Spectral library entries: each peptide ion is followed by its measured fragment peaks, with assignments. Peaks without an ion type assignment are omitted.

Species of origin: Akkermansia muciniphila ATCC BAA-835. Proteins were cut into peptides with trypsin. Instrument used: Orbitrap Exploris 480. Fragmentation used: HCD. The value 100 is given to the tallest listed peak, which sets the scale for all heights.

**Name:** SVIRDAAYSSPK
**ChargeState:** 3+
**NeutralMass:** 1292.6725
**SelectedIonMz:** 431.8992
129.102;26 <y(1)-H2O>
136.076;27 <Y immonium>
147.113;12 <y(1)>
159.113;83 <a(2)>
187.108;12 <b(2)>
226.155;7 <y(2)-H2O>
244.165;42 <y(2)>
331.198;9 <y(3)>
418.230;17 <y(4)>
545.286;7 <y(10)-H2O^2>
554.293;100 <y(10)^2>
581.291;19 <y(5)>
603.827;11 <y(11)^2>
642.356;16 <b(6)>
713.394;20 <b(7)>
//
Posterior probability: 0.99

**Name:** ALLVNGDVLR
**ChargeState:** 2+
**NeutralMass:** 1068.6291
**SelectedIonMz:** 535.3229
157.133;59 <a(2)>
175.119;24 <y(1)>
185.129;56 <b(2)>
298.213;26 <b(3)>
387.274;11 <y(3)>
559.319;20 <y(5)>
656.339;8 <y(6)-NH3>
673.365;100 <y(6)>
885.521;49 <y(8)>
//
Posterior probability: 0.99

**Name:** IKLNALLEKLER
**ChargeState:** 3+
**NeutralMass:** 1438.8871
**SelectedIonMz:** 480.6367
175.119;15 <y(1)>
242.186;15 <b(2)>
299.172;25 <int. LNA>
417.247;18 <y(3)>
442.942;40 <y(11)^3>
450.779;10 <y(7)^2>
486.298;18 <y(8)^2>
543.319;33 <y(9)^2>
545.343;29 <y(4)>
591.352;10 <y(10)-NH3^2>
599.861;100 <y(10)^2>
653.436;12 <b(6)>
663.909;61 <y(11)^2>
674.384;40 <y(5)>
787.469;46 <y(6)>
900.553;20 <y(7)>
971.592;18 <y(8)>
1085.624;12 <y(9)>
//
Posterior probability: 0.99

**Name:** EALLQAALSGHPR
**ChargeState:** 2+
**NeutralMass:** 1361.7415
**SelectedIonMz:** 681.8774
110.071;25 <H immonium>
175.119;14 <y(1)>
201.087;40 <b(2)>
272.171;26 <y(2)>
314.171;50 <b(3)>
466.255;15 <y(4)>
525.299;15 <y(10)^2>
666.367;43 <y(6)>
737.405;63 <y(7)>
808.443;99 <y(8)>
919.472;16 <y(9)-NH3>
936.502;100 <y(9)>
1049.584;32 <y(10)>
//
Posterior probability: 0.99